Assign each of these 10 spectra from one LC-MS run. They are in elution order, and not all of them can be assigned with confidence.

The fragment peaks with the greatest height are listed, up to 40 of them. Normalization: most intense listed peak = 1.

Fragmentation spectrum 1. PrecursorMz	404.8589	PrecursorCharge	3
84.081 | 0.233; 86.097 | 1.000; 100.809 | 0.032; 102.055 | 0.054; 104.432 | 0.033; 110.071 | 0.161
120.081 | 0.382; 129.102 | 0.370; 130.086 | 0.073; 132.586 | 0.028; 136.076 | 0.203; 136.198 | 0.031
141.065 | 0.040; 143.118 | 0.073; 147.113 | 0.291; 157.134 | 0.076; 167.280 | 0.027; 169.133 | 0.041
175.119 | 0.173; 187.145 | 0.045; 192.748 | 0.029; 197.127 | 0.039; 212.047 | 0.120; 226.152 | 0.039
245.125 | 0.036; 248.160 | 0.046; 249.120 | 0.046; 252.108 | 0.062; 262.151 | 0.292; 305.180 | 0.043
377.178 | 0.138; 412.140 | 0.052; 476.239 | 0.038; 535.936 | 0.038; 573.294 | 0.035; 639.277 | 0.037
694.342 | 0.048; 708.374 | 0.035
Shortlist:
  NHC[Carbamidomethyl]INPVDSR selected as M+1 - very strong
Fragment matches: Imm-L/I at 86.097, Imm-H at 110.071, int. PV-CO at 169.133, y1 at 175.119, int. PV at 197.127, y2-NH3 at 245.125, b2 at 252.108, y2 at 262.151, y3 at 377.178, b3 at 412.140, y4 at 476.239, y5 at 573.294, b5 at 639.277

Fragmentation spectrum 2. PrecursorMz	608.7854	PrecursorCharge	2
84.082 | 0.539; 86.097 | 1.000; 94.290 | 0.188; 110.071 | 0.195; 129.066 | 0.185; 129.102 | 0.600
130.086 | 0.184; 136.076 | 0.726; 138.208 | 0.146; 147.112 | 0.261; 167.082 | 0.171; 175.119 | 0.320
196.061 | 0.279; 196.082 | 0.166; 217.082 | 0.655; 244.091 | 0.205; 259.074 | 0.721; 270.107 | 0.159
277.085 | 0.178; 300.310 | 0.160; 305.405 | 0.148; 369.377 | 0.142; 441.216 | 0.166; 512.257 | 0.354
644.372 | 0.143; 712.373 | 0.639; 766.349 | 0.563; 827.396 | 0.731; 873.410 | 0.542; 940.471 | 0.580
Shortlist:
  EM[Oxidation]IDSLAHER - very strong
Fragment matches: Imm-L/I at 86.097, Imm-H at 110.071, y1 at 175.119, b2-H2O at 259.074, b2 at 277.085, y3 at 441.216, y4 at 512.257, y6 at 712.373, y7 at 827.396, y8 at 940.471

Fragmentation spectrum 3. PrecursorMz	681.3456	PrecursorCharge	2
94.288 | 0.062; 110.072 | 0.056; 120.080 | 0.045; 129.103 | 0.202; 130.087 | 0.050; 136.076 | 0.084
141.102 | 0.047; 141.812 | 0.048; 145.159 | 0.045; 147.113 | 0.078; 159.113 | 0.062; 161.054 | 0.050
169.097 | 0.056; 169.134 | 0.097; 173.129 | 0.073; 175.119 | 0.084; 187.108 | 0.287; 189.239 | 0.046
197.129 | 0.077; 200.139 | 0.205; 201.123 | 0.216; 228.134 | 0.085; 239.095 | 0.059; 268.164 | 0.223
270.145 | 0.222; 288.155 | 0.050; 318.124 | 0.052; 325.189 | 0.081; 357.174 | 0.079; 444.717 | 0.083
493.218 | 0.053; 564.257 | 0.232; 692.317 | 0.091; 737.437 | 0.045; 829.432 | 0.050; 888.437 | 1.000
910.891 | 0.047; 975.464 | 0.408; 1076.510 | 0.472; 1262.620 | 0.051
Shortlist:
  VSVTSPVQASAC[Carbamidomethyl]R - very strong
Fragment matches: a2 at 159.113, b2-H2O at 169.097, int. PV-CO at 169.134, int. VT-CO at 173.129, y1 at 175.119, b2 at 187.108, int. PV at 197.129, int. VQ-CO at 200.139, int. VT at 201.123, int. VQ at 228.134, b3-H2O at 268.164, int. SVT-H2O at 270.145, int. SVT at 288.155, y2-NH3 at 318.124, int. PVQ at 325.189, y8²⁺ at 444.717, y4 at 493.218, y5 at 564.257, y6 at 692.317, y8 at 888.437, y9 at 975.464, y10 at 1076.510, y12 at 1262.620

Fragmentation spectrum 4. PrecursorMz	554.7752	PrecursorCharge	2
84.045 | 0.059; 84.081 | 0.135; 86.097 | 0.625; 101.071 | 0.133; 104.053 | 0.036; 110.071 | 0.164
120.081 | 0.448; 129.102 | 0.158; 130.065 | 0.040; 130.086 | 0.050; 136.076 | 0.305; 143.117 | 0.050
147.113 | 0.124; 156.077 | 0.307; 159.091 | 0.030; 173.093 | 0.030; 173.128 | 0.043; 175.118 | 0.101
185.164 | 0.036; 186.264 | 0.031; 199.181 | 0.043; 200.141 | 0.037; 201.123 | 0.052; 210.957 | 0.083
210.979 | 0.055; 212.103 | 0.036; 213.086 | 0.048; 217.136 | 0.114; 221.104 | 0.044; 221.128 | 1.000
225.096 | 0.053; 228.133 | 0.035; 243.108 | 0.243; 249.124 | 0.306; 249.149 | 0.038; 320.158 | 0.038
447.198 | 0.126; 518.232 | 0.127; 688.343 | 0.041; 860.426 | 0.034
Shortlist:
  TFATGIAGFSH - very strong
Fragment matches: Imm-L/I at 86.097, Imm-H at 110.071, Imm-F at 120.081, y1 at 156.077, int. AT at 173.093, a2 at 221.128, y2-H2O at 225.096, y2 at 243.108, b2 at 249.124, b3 at 320.158, y4 at 447.198, y5 at 518.232, y7 at 688.343, y9 at 860.426

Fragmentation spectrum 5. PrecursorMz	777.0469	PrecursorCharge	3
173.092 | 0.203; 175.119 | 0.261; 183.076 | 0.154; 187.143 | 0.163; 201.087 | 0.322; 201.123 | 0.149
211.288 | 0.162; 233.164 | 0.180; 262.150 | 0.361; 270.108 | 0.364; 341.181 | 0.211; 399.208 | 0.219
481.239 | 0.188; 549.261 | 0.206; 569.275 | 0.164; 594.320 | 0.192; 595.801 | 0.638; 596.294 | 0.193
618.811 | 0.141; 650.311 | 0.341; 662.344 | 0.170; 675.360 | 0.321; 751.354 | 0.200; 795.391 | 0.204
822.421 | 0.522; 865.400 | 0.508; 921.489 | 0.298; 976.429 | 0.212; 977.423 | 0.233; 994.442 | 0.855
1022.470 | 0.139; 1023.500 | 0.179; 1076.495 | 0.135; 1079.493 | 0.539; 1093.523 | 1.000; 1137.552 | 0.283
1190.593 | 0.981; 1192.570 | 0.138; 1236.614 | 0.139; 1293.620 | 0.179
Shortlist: unidentified

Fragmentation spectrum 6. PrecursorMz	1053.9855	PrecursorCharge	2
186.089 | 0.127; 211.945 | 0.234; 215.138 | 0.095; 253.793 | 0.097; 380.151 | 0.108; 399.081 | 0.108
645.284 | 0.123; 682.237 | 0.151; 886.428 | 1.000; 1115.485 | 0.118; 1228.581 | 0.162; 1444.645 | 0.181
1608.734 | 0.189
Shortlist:
  ELANAYSELNDPIDQEER selected as M+1 - weak
Fragment matches: int. AN at 186.089, a2 at 215.138, b6-NH3 at 645.284, y7 at 886.428, y9 at 1115.485, y10 at 1228.581, y12 at 1444.645

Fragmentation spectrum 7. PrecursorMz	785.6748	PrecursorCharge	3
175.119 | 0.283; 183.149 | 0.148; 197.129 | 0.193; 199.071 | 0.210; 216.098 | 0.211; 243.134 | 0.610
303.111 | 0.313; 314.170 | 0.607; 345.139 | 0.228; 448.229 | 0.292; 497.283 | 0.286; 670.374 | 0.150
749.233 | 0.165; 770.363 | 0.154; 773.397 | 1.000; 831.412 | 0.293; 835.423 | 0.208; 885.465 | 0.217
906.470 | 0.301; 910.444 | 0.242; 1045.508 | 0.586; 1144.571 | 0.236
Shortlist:
  TNEC[Carbamidomethyl]MYSELTTDHPIDLC[Carbamidomethyl]R - strong
Fragment matches: y1 at 175.119, b2-NH3 at 199.071, b2 at 216.098, b3 at 345.139, y3 at 448.229, y13-NH3²⁺ at 770.363, y6 at 773.397, y7 at 910.444

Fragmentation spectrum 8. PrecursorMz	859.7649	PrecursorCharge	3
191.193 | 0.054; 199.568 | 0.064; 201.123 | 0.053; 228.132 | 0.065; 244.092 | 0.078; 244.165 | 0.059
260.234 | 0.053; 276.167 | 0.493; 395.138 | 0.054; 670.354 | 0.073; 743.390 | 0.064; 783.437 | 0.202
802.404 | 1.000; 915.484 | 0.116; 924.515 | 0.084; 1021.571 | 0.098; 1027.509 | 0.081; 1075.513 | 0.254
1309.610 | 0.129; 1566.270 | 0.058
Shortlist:
  KAADAAAAIGEGLQSFC[Carbamidomethyl]IPGSVADTR selected as M+1 - strong
Fragment matches: int. GEG at 244.092, y2 at 276.167, int. SFC[Carbamidomethyl] at 395.138, b8 at 670.354, b9 at 783.437, y8 at 802.404, y9 at 915.484, y10 at 1075.513, y12 at 1309.610

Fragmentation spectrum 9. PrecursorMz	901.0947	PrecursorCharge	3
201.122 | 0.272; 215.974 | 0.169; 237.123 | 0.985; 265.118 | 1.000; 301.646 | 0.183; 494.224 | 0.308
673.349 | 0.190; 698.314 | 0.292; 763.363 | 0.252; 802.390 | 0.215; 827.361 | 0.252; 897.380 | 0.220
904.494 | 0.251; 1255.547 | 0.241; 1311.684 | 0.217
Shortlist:
  TYVAEVAAQAVNTQAEDIEGFM[Oxidation]AEK - weak
Fragment matches: a2 at 237.123, b2 at 265.118, y4 at 494.224, y6 at 698.314, y7-CH4SO at 763.363, y7 at 827.361, y11 at 1255.547

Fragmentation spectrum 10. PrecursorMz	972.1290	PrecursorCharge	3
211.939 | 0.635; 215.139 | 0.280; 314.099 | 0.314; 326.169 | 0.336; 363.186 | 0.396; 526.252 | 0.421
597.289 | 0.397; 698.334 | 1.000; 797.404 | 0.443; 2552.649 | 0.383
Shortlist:
  LTAN[Deamidated]AAADTLPDLSQGYNNWVTAYTDK - very weak
  LTANAAADTLPDLSQGYN[Deamidated]NWVTAYTDK - very weak
  LTANAAADTLPDLSQGYNN[Deamidated]WVTAYTDK - very weak
  LTANAAADTLPDLSQ[Deamidated]GYNNWVTAYTDK - very weak
Fragment matches, taking the likeliest candidate: b2 at 215.139, int. LPD at 326.169, y3 at 363.186, y4 at 526.252, y5 at 597.289, y6 at 698.334, y7 at 797.404

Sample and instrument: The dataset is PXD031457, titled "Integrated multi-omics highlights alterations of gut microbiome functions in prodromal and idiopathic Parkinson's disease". Fecal proteins reduced (DTT), alkylated (iodoacetamide), SP3 bead clean-up, trypsin digestion, two peptide elution fractions; nanoLC on Acclaim PepMap C18 coupled via TriVersa NanoMate to Q Exactive HF, full MS 350-1550 m/z at 120,000 resolution, label-free. The sample: organism: human gut metagenome; material: feces. The protease used was trypsin. The instrument was Q Exactive HF.